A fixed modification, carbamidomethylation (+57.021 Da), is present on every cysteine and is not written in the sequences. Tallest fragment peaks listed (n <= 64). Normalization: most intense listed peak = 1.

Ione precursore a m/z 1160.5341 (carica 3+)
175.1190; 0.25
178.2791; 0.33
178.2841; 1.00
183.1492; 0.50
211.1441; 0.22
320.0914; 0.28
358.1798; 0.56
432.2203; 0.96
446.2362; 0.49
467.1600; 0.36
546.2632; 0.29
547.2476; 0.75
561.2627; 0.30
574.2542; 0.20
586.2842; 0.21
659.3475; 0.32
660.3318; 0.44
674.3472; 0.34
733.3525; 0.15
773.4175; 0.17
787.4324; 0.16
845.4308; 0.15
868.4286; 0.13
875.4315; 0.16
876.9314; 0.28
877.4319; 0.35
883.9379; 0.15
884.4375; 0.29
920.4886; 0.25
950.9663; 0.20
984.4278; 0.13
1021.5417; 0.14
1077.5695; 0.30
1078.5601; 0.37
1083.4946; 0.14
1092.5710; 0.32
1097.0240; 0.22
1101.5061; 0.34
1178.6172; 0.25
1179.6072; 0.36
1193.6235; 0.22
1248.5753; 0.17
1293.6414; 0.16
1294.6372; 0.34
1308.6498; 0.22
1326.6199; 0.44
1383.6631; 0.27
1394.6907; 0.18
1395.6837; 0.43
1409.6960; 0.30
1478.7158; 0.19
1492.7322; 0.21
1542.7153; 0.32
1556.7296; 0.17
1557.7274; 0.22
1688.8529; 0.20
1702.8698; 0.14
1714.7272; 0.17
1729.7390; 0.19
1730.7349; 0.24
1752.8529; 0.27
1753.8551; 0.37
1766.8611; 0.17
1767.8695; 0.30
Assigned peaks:
- y1 +R, 175.12
- y4 +GAE, 432.22
- y5 +N, 546.26
- y6 +I, 659.35
- y10, 1077.57
- y11 +T, 1178.62
- y12 +D, 1293.64
- y13 +T, 1394.69
Peptide candidates:
1. ETGEVKDQEVFM(ox)GDFPIM(ox)TDTGTFIINGAER - 90%
Calculated mass: 3478.5909 Da
Error: -3.0 ppm
Share of listed intensity explained: 14%
Backbone bonds with an ion: 8 of 30
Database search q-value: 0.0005
Measured neutral mass: 3478.580 Da

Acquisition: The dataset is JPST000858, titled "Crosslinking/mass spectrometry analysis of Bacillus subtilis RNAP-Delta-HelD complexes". Recorded for this sample: organism: Bacillus subtilis; material: purified RNA polymerase complex; genotype: RNAP from helD and rpoE (delta) deletion strain; treatment: none (RNAP alone); extract: SEC-enriched crosslinked peptides; fraction: SEC fraction 5. Digest: trypsin. These spectra were measured on Orbitrap Fusion Lumos.